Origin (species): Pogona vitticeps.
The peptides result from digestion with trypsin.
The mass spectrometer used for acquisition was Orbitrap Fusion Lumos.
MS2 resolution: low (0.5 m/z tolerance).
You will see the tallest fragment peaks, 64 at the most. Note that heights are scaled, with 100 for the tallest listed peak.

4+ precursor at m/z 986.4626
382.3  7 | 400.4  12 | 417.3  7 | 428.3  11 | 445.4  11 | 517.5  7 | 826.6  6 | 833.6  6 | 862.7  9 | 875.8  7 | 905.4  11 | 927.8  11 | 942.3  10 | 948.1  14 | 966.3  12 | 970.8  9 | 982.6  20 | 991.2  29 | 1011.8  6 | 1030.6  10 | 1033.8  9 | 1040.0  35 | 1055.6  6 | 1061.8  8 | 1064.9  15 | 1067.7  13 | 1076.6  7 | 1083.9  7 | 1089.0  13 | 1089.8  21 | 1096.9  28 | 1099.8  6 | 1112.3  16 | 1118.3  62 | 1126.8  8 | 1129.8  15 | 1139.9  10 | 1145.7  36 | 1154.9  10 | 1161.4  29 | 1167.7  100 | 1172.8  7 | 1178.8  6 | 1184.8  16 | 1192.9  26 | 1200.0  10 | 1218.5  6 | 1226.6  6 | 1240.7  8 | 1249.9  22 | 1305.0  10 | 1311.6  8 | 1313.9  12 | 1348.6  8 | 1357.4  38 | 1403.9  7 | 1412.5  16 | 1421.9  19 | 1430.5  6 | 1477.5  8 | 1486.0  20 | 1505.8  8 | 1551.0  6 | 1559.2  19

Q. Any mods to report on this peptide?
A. Affirmative: oxidation on M8 and carbamidomethylation on C23.

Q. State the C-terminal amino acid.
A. Lysine (K).

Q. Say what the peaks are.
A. 517.5: y5, 1030.6: y9, 1145.7: y10 +D, 1505.8: y13 +SC[Carbamidomethyl]I, 862.7: y15++ +AF, 991.2: y17++ +KE, 1064.9: y18++ +F, 1192.9: y20++ +QE, 1249.9: y21++ +I, 833.6: y21+++, 1313.9: y22++ +Q, 1357.4: y23++ +S, 905.4: y23+++, 948.1: y24+++ +Q, 1486.0: y25++ +E, 1559.2: y26++ +F, 1040.0: y26+++, 1089.0: y27+++ +M[Oxidation], 1118.3: y28+++ +S, 445.4: b5, 826.6: b8 +FSM[Oxidation], 1055.6: y18-H2O++, 417.3: a5, 1200.0: y30+++ or b31+++

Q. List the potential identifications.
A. {"GSSNVFSM[Oxidation]FEQSQIQEFKEAFSC[Carbamidomethyl]IDQNRDGIISK": 0.99}

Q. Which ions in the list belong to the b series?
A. b5 and b8.

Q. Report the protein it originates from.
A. Myosin regulatory light chain 2, atrial isoform (MYL7, A0A6J0UJ33), residues 18 to 51.

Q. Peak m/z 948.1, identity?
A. The signal at m/z 948.1 is annotated y24+++: the last 24 residues (QSQIQEFKEAFSCIDQNRDGIISK), charge 3+.